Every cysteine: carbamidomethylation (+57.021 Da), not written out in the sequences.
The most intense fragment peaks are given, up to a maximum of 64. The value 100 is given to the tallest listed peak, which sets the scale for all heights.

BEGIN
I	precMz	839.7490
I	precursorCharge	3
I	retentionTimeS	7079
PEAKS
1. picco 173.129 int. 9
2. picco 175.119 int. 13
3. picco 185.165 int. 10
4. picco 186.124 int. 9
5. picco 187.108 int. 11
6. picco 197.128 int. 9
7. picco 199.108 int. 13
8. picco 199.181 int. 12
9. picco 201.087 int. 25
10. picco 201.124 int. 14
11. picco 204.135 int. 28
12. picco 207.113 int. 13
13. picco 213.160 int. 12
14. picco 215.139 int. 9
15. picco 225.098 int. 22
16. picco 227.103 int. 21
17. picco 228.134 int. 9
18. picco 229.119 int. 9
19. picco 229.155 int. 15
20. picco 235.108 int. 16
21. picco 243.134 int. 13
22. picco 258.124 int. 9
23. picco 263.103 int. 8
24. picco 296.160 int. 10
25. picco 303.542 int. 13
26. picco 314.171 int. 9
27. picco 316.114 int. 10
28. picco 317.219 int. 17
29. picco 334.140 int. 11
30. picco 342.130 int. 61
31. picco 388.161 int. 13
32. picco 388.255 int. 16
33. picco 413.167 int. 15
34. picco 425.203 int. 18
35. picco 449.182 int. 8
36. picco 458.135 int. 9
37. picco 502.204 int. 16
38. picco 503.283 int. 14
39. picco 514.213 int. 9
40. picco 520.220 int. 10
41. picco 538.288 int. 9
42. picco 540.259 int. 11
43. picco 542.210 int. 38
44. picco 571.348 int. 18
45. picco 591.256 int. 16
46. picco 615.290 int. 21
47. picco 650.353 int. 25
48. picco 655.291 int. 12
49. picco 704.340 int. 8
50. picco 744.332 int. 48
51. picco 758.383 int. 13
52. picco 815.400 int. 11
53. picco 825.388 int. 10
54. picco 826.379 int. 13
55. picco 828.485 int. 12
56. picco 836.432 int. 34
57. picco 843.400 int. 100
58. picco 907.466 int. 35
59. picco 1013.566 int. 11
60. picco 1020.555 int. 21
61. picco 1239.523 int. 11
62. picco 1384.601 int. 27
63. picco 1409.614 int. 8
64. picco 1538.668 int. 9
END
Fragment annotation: 186.124: y2-H2O+, 187.108: y2-NH3+, 197.128: internal VP, 199.108: internal PE-CO, 201.087: internal AE, 201.124: internal EV-CO, 204.135: y2+, 215.139: internal IE-CO, 225.098: b2+, 227.103: internal PE, 228.134: internal NI, 229.119: internal EV, 235.108: internal FD-CO, 243.134: internal IE, 258.124: internal AW, 263.103: internal FD, 296.160: internal AEI-H2O, 314.171: internal AEI, 316.114: internal EDA, 317.219: y3+, 334.140: internal FDA, 342.130: internal PED, 388.161: b3+, 388.255: y4+, 413.167: internal PEDA, 449.182: internal WFD, 502.204: b4+, 503.283: y5+, 520.220: internal AWFD, 542.210: internal PEDAE, 615.290: b5+, 650.353: y6+, 655.291: internal PEDAEI, 744.332: b6+, 815.400: a7+, 825.388: b7-H2O+, 826.379: b7-NH3+, 836.432: y7+, 843.400: b7+, 907.466: y8+, 1020.555: y9+, 1384.601: b12+
Call: SHYNIEVPEDAEIIAWFDAIGK [firm]
Modifications: none
Calculated mass: 2516.2224 Da
Precursor error: +1.1 ppm
Cleavages seen: 15 of 21
Protein's organism: Staphylococcus aureus
Precursor neutral mass: 2516.225 Da
Residues the ladder does not order: S1-H2, P8-E12, G21-K22

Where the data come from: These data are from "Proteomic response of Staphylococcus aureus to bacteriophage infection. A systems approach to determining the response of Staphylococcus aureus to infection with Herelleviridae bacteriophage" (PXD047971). Sample source (organism): Staphylococcus aureus. Cells were lysed with lysostaphin and deoxycholate, reduced with TCEP, alkylated with chloroacetamide, precipitated with chloroform-methanol, digested with trypsin and desalted on C18. Analysis was by nanoLC reversed-phase C18 on a Q Exactive HF-X with nano-ESI. Peptides were produced with trypsin as the protease.